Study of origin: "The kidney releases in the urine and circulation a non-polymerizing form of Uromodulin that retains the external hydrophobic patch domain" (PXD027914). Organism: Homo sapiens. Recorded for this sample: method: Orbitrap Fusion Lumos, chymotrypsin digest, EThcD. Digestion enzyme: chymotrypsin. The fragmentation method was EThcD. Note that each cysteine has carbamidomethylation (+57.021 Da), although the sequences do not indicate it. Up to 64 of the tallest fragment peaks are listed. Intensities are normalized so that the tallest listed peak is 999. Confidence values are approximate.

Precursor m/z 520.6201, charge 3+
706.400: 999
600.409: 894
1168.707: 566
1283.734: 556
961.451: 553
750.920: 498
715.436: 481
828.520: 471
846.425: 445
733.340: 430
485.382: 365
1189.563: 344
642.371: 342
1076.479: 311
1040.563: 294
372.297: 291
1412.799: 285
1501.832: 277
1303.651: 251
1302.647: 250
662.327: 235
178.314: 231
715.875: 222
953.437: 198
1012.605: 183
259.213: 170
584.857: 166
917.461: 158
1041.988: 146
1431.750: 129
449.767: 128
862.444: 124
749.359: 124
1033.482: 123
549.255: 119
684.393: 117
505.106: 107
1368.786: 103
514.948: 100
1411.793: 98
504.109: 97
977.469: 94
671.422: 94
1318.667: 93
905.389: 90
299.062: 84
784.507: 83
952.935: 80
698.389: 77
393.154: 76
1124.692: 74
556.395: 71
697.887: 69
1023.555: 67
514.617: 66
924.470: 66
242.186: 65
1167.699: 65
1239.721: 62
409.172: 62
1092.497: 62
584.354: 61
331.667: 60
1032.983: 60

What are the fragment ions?
| m/z | ion |
|---|---|
| 242.186 | b2 |
| 259.213 | c2 |
| 331.667 | y5(2+) |
| 372.297 | c3 |
| 393.154 | z3 |
| 409.172 | y3 |
| 449.767 | b8(2+) |
| 485.382 | c4 |
| 514.617 | precursor-H2O(3+) |
| 514.948 | precursor-NH3(3+) |
| 549.255 | z4 |
| 584.857 | c10(2+) |
| 600.409 | c5 |
| 642.371 | c11(2+) |
| 662.327 | y5 |
| 697.887 | b12(2+) |
| 698.389 | b12(2+) 13C |
| 706.400 | c12(2+) |
| 715.436 | c6 |
| 715.875 | z12(2+) |
| 733.340 | z6 |
| 749.359 | y6 |
| 828.520 | c7 |
| 846.425 | z7 |
| 862.444 | y7 |
| 961.451 | z8 |
| 977.469 | y8 |
| 1012.605 | c9 |
| 1076.479 | z9 |
| 1092.497 | y9 |
| 1167.699 | c10-H |
| 1168.707 | c10 |
| 1189.563 | z10 |
| 1283.734 | c11 |
| 1302.647 | z11 |
| 1303.651 | z11+H |
| 1318.667 | y11 |
| 1411.793 | c12 |
| 1431.750 | z12+H |

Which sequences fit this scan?
IKILDDLSPRDQF (prob. 99%)

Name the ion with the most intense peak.
What appears at m/z 706.400 is c12(2+), namely the first 12 residues (IKILDDLSPRDQ), charge 2+.

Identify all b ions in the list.
b2, b8 and b12.

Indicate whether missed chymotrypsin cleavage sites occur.
Uncut after L4 and L7; total 2.